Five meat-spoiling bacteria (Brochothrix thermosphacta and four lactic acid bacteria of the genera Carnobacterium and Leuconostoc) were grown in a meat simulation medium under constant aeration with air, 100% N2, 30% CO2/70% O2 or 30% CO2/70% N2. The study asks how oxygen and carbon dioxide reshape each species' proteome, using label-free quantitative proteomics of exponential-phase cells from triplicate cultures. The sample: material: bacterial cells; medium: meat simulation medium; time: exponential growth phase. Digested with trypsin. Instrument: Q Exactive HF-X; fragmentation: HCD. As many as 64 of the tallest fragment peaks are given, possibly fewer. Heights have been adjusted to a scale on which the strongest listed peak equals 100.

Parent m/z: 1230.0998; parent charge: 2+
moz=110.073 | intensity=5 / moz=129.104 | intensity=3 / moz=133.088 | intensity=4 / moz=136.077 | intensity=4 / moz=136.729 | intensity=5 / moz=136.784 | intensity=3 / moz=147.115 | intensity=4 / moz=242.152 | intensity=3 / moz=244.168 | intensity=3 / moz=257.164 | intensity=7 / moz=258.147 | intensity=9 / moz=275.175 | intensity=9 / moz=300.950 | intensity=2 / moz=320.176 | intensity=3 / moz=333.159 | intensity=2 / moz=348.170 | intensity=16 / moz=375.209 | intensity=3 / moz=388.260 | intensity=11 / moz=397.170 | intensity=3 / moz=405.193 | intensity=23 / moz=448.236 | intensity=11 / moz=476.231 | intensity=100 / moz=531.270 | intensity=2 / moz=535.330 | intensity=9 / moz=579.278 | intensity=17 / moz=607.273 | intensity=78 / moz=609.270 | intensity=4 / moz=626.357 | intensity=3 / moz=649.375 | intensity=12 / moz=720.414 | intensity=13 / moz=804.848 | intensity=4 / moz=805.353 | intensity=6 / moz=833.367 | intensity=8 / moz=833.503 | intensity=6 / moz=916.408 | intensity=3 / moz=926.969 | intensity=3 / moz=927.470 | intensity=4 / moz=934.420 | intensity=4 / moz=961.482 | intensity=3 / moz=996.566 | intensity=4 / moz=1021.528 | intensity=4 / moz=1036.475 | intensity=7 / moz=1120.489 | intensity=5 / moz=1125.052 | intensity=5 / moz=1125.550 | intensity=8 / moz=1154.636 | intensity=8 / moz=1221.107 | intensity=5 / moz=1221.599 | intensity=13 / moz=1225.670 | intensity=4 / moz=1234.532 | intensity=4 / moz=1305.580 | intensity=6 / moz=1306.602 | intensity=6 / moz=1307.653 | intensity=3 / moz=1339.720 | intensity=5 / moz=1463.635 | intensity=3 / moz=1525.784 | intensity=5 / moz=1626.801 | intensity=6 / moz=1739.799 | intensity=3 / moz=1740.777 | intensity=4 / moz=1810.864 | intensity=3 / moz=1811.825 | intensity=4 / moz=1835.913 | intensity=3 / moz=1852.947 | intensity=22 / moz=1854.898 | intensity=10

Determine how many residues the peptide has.
23 residues.

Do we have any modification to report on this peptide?
Yes, specifically cyclisation to pyroglutamate on the N-terminus.

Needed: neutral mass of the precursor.
The m/z less the proton mass (1.00728), all multiplied by 2, is 2458.185 Da.

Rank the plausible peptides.
(-17.03)-QVHGAMPETGENAGTYLANFLQK, confident, 99%

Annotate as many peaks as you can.
- 110.073: Imm-H
- 129.104: y1-H2O
- 136.077: Imm-Y
- 147.115: y1
- 242.152: internal-LQ
- 257.164: y2-H2O
- 258.147: y2-NH3
- 275.175: y2
- 320.176: a3
- 333.159: internal-ANF
- 348.170: b3
- 375.209: internal-NFL
- 388.260: y3
- 397.170: internal-HGAM
- 405.193: b4
- 448.236: a5
- 476.231: b5
- 535.330: y4
- 579.278: a6
- 607.273: b6
- 649.375: y5
- 720.414: y6
- 804.848: b16-H2O++
- 805.353: b16-H2O++ 13C
- 833.367: b8
- 833.503: y7
- 916.408: b9-H2O
- 926.969: y17++
- 927.470: y17++ 13C
- 934.420: b9
- 996.566: y8
- 1036.475: b20++
- 1120.489: b11
- 1125.052: y21++
- 1125.550: y21++ 13C
- 1154.636: y10
- 1221.107: precursor-H2O++
- 1221.599: precursor-NH3++
- 1225.670: y11
- 1234.532: b12
- 1305.580: b13
- 1339.720: y12
- 1463.635: b15
- 1525.784: y14
- 1739.799: b17
- 1835.913: y17-NH3

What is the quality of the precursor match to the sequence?
Expected m/z 1230.0866; deviation +10.7 ppm.

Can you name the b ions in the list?
b3, b4, b5, b6, b8, b9, b11, b12, b13, b15, b17 and b20.